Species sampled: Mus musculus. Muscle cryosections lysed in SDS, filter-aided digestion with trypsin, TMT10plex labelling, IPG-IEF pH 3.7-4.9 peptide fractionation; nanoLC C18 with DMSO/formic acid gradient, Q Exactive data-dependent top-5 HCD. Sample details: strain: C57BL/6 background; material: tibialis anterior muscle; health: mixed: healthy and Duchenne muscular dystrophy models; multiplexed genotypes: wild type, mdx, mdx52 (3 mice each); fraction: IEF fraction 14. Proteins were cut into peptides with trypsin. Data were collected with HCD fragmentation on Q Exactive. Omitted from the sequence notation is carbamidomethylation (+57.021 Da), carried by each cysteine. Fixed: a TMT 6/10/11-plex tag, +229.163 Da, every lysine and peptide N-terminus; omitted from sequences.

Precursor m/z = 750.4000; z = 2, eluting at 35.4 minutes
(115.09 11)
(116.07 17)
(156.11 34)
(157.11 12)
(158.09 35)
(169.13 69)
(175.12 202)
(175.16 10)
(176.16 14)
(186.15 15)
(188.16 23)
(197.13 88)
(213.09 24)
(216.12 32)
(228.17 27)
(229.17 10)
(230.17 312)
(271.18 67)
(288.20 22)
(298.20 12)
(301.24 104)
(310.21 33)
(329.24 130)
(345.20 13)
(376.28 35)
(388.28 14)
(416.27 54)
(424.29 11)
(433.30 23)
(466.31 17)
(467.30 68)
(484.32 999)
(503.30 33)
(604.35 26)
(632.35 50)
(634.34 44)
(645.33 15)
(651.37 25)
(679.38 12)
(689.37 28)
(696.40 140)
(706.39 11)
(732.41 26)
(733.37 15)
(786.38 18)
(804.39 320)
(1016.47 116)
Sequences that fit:
* VSSEGDPDPVLR | 99%
Mods: only the fixed ones | Molecular formula: C61[13C]4H107N16[15N]O23 | Precursor error: +1.6 ppm | Observed mass: 1498.785 Da | Order not fixed by the main ion series: P7-D8, P9-V10
Fragment matches:
- y1-H2O+, 157.11
- y1-NH3+, 158.09
- int PV-CO, 169.13
- y1+, 175.12
- int PV, 197.13
- int DP, 213.09
- cleaved tag, 230.17
- y2-NH3+, 271.18
- y2+, 288.20
- a1+, 301.24
- int PVL, 310.21
- b1+, 329.24
- a2+, 388.28
- b2+, 416.27
- y4-H2O+, 466.31
- y4-NH3+, 467.30
- y4+, 484.32
- b3+, 503.30
- a4+, 604.35
- b4+, 632.35
- y6-NH3+, 679.38
- b5+, 689.37
- y6+, 696.40
- b6-H2O+, 786.38
- b6+, 804.39
- b8+, 1016.47